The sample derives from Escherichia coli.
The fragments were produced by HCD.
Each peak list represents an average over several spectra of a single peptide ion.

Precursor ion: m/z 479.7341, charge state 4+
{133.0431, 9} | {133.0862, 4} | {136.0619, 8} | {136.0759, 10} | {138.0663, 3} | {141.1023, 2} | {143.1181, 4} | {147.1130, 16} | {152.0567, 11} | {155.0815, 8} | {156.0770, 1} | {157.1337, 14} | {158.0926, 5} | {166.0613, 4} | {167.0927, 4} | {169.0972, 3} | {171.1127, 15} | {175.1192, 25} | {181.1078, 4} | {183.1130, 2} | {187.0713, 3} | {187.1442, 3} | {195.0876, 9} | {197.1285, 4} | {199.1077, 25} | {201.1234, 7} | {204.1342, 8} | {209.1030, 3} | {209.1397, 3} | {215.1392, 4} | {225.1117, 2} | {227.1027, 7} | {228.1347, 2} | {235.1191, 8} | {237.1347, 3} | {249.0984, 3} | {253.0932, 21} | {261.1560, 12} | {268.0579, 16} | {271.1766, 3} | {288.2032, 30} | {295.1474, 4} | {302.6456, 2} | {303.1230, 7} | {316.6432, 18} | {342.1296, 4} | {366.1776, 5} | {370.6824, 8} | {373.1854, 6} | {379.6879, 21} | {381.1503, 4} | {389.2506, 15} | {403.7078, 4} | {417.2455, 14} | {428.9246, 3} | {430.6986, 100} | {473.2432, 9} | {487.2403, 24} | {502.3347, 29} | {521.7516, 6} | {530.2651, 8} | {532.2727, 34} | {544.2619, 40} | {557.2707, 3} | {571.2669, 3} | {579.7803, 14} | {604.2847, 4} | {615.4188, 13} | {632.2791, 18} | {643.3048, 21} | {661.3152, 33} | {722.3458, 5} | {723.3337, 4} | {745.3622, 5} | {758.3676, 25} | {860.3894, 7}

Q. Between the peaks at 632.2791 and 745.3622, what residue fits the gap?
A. Spacing 113.0831 -> leucine or isoleucine (L/I), residue mass 113.0841.

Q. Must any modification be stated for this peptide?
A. No modification to report.

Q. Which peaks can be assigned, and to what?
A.
175.12  y1
288.20  y2
417.25  y3
532.27  y4
661.32  y5
758.37  y6
379.69  y6++
253.09  b2
366.18  b3
632.28  b5
316.64  b5++
745.36  b6
373.19  b6++
860.39  b7
430.70  b7++
487.24  b8++
544.26  b9++
579.78  b10++
158.09  y1-NH3
271.18  y2-NH3
643.30  y5-H2O
370.68  y6-H2O++
571.27  b10-NH3++
604.28  a5
141.10  internal AP-CO
169.10  internal AP
199.11  internal PE-CO
227.10  internal PE
228.13  internal LN
342.13  internal PED

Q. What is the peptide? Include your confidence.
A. HDIEHIDLNAPEDEIR
Assignment confidence: firm, 99%

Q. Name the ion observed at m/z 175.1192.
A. m/z 175.1192 is labelled y1, which refers to the last residue (R), charge 1+.